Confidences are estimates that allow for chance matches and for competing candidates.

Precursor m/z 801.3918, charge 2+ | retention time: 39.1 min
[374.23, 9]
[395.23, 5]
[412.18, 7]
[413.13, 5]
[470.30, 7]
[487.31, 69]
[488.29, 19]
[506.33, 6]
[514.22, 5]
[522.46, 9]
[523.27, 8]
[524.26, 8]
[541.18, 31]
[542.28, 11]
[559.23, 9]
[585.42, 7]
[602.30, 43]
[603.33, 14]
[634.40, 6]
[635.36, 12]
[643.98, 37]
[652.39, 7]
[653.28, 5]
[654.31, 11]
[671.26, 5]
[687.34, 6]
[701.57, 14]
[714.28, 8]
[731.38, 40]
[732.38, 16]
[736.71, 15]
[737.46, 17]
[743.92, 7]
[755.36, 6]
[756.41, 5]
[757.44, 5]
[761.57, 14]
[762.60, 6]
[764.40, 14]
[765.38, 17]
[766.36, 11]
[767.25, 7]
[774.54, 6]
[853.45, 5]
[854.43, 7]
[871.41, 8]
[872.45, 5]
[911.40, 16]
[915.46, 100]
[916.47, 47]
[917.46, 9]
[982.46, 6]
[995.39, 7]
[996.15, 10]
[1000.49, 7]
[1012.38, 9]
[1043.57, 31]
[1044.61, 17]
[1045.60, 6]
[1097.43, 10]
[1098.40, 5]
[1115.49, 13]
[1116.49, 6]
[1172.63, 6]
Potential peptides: {"EADNEKLAEDLAQR": "99%"}
Theoretical neutral mass: 1600.7693 Da; Bond coverage: 9 of 13; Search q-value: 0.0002; Measured neutral mass: 1600.769 Da; Residues whose order the peaks leave open: E1-A2, L7-A8, A12-R14
Assigned peaks:
- y3, 374.23
- b4-H2O, 412.18
- y4-NH3, 470.30
- y4, 487.31
- y4 isotope, 488.29
- y9++, 522.46
- b5-H2O, 541.18
- b5-H2O isotope, 542.28
- b5, 559.23
- y5, 602.30
- y5 isotope, 603.33
- y11++, 643.98
- b6, 687.34
- y12++, 701.57
- y6, 731.38
- y6 isotope, 732.38
- b8-H2O, 853.45
- b8-NH3, 854.43
- b8, 871.41
- b8 isotope, 872.45
- y8, 915.46
- y8 isotope, 916.47
- b9-H2O, 982.46
- b9, 1000.49
- y9, 1043.57
- y9 isotope, 1044.61
- b10-H2O, 1097.43
- b10, 1115.49
- b10 isotope, 1116.49
- y10, 1172.63

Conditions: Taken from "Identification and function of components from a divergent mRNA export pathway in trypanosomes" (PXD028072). Species sampled: Trypanosoma cruzi Dm28c. The digest was prepared with trypsin. Instrument for these spectra: LTQ Orbitrap XL ETD. Fragment masses are of low resolution, good to about 0.5 m/z.